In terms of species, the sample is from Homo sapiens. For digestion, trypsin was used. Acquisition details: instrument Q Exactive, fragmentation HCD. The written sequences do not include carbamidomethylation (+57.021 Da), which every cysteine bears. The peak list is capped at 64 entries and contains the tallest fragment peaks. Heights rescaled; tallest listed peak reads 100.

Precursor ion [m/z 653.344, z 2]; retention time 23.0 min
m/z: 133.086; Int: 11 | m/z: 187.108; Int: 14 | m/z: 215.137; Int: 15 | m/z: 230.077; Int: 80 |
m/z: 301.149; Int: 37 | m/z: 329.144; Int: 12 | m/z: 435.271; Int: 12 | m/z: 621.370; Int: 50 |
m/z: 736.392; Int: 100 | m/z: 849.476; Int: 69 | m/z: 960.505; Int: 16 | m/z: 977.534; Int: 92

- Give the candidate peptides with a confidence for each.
  GGDVQLDSVRIF
Chance of being right: 0.99

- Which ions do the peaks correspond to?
  internal-SV at 187.108, b3+ at 230.077, a4+ at 301.149, b4+ at 329.144, y3+ at 435.271, y5+ at 621.370, y6+ at 736.392, y7+ at 849.476, y8-NH3+ at 960.505, y8+ at 977.534

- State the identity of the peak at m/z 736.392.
  That peak, m/z 736.392, is y6+: the last 6 residues (DSVRIF), charge 1+.

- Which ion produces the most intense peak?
  The peak at m/z 736.392 is y6+: the last 6 residues (DSVRIF), charge 1+.